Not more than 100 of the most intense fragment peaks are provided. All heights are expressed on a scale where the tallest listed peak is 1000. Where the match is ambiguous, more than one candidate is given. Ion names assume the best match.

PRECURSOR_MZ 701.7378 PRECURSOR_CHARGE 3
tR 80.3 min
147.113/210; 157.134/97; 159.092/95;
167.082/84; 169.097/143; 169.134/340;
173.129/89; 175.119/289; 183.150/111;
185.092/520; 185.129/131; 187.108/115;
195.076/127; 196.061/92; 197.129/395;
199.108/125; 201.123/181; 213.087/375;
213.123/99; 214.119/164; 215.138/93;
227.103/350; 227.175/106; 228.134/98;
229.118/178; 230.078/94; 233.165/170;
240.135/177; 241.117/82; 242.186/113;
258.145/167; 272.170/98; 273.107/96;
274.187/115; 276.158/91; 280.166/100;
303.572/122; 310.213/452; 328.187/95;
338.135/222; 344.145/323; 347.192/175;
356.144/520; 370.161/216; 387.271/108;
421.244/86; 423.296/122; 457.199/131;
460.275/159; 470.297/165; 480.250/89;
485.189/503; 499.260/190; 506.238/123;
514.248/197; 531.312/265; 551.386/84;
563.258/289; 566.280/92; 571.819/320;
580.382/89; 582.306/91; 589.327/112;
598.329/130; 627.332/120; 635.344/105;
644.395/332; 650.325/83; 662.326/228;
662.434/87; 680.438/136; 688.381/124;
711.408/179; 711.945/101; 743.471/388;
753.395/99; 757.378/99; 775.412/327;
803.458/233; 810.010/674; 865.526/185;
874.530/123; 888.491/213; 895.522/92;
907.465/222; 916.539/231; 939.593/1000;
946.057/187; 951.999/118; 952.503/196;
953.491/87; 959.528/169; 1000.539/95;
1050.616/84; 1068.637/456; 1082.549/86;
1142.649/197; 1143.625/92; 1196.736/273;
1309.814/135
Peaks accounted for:
mz,ion
147.113,y1
276.158,y2
347.192,y3
460.275,y4
531.312,y5
644.395,y6
743.471,y7
939.593,y9
470.297,y9 2+
1068.637,y10
1196.736,y11
1309.814,y12
711.945,y13 2+
810.010,y15 2+
874.530,y16 2+
946.057,y17 2+
213.087,b2
356.144,b3
485.189,b4
907.465,b8
258.145,y2-H2O
1050.616,y10-H2O
865.526,y16-H2O 2+
195.076,b2-H2O
338.135,b3-H2O
185.092,a2
157.134,int. LA-CO
169.134,int. PV-CO
185.129,int. LA
197.129,int. PV
199.108,int. EP-CO
213.123,int. PE(+14.02)-CO
227.103,int. EP
227.175,int. LL
241.117,int. PE(+14.02)
242.186,int. LK
273.107,int. E(+14.02)E
310.213,int. PVL
370.161,int. PE(+14.02)E
423.296,int. PVLL
566.280,int. PE(+14.02)EPV
680.438,int. PVLLKE
ID: DPE(+14.02)EPVLLKEPVVLALAEK
Confidence in the match: 0.90
Formula: C97H163N21O30
Calculated monoisotopic mass: 2102.1875 Da
Intensity explained: 56%
Backbone bonds with an ion: 15 of 18
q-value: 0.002
Protein match: Aldo-keto reductase family 1 member A1 (AKR1A1, Q3ZCJ2)
Taxon: Bos taurus
Precursor neutral mass: 2102.192 Da

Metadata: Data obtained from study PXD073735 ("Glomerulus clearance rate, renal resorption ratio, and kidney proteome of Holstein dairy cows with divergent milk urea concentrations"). The sample comes from Bos taurus. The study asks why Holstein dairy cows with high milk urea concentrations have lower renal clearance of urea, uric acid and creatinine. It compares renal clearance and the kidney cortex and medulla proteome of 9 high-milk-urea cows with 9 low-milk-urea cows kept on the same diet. Conditions of this sample: strain: German Holstein; material: kidney cortex and medulla; medium: total mixed ration, 15% crude protein. Proteolysis was carried out with trypsin. Measurements were performed with Q Exactive HF as the instrument.